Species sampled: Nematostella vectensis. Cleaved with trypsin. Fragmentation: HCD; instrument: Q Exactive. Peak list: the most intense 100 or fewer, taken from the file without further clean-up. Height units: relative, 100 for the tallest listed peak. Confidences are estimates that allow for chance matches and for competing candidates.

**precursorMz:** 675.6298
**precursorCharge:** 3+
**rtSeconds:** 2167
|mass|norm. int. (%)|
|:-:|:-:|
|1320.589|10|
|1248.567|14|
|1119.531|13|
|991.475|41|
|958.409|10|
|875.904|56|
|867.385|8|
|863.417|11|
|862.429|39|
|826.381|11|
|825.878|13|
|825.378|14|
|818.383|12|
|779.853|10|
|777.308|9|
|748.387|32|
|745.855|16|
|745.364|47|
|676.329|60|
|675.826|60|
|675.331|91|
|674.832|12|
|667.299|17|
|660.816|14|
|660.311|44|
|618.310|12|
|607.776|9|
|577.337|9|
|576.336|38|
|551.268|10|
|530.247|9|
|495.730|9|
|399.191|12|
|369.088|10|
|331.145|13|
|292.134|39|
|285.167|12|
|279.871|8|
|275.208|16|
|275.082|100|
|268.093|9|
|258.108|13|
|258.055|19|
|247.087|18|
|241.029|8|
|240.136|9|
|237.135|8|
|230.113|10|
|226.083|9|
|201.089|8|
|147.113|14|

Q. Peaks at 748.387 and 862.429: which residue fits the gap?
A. The step is 114.042; asparagine (N) has residue mass 114.043 and matches it.

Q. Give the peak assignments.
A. 147.113 y1; 201.089 internal-AE; 230.113 internal-EQ-28; 247.087 a2; 258.055 b2-17; 258.108 internal-EQ; 275.082 b2; 275.208 y2; 331.145 internal-C(+57.02)GL; 551.268 y10-18(2+); 576.336 y5; 577.337 y5+i; 660.311 y12(2+); 660.816 y12(2+)+i; 745.364 y14(2+); 748.387 y7; 777.308 b7; 825.378 y15(2+); 825.878 y15(2+)+i; 826.381 y15(2+)+2i; 862.429 y8; 867.385 y16-17(2+); 875.904 y16(2+); 991.475 y9; 1119.531 y10; 1248.567 y11

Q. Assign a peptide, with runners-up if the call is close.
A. NC(+57.02)TC(+57.02)GLAEQENGDATEKK
P(correct): 99%

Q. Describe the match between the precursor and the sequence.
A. Calculated m/z: 675.6264; error: +5.0 ppm.